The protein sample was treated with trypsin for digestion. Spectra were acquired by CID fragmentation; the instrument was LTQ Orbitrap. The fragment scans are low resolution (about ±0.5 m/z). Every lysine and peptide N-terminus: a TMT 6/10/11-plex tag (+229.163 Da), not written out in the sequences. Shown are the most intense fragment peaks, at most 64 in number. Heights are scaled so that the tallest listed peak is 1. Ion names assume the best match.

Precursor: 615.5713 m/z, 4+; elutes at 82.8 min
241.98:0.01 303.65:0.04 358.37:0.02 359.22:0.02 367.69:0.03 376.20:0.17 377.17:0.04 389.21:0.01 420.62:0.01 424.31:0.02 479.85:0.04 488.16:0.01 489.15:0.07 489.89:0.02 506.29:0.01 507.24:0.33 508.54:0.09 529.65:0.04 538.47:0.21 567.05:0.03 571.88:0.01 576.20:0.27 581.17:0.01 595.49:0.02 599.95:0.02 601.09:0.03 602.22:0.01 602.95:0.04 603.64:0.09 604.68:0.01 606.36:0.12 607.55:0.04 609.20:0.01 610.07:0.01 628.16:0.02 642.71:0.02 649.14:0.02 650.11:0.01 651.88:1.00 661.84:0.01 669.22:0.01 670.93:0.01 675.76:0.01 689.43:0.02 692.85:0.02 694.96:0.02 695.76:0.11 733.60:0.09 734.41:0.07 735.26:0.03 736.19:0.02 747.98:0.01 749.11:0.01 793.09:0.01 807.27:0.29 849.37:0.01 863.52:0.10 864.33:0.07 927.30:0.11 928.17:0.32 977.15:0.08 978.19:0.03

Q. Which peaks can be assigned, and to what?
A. 376.20 (y1+) | 507.24 (y2+) | 606.36 (y3+) | 303.65 (y3++) | 367.69 (y4++) | 529.65 (b7++) | 603.64 (b8++) | 651.88 (b9++) | 733.60 (b10++) | 807.27 (b11++) | 863.52 (b12++) | 927.30 (b13++) | 977.15 (b14++) | 576.20 (b3-H2O+) | 377.17 (y1+ 13C) | 607.55 (y3+ 13C)

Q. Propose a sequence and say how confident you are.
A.
  HNIMDFAM[+15.9949]PYFIQVMK, 95%

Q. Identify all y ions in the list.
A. y1, y2, y3 and y4.

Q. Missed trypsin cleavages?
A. There are none.